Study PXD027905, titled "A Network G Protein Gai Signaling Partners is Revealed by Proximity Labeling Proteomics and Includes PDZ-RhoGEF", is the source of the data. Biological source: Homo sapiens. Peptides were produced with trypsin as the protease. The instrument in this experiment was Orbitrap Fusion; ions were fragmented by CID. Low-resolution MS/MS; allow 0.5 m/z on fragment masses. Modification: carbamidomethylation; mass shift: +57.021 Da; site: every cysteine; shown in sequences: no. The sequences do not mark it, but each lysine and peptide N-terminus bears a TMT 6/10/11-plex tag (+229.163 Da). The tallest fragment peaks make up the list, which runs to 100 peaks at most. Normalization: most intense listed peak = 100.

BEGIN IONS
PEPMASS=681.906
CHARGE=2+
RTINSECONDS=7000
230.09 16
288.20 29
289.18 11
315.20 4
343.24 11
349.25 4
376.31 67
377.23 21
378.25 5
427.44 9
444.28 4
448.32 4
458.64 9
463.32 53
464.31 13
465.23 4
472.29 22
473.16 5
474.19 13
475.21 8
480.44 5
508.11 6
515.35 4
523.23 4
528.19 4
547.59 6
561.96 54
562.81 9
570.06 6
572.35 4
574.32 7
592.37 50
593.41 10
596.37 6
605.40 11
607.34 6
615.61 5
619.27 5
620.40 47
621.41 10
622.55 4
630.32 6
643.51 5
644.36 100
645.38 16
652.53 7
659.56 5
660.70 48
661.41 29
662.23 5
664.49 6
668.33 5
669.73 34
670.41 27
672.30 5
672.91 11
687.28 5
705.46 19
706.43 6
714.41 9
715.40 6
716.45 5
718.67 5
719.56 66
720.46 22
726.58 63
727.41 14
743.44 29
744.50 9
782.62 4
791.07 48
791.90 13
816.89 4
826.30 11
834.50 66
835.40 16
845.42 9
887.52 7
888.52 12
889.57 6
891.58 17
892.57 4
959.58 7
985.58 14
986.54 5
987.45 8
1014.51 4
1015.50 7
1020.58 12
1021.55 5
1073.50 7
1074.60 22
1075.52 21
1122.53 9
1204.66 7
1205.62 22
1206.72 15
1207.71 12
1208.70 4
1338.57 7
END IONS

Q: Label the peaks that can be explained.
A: y1 376.31 | y2 523.23 | y3 620.40 | y4 719.56 | y5 834.50 | y6 891.58 | y7 1020.58 | b1 343.24 | b2 472.29 | b4 644.36 | b5 743.44 | b7 987.45 | a1 315.20 | a2 444.28 | a7 959.58 | parent-H2O^2+ 672.91 | y1 13C 377.23 | b2 13C 473.16 | y3 13C 621.41 | b4 13C 645.38 | y4 13C 720.46 | b5 13C 744.50 | y5 13C 835.40 | y6 13C 892.57 | y7 13C 1021.55

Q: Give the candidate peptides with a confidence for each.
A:
* LEGDVPFK 0.99

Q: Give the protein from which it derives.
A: Protocadherin gamma-B4 (PCDHGB4, Q9UN71), residues 384 to 391.

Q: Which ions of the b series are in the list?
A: b1, b2, b4, b5 and b7.

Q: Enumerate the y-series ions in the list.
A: y1, y2, y3, y4, y5, y6 and y7.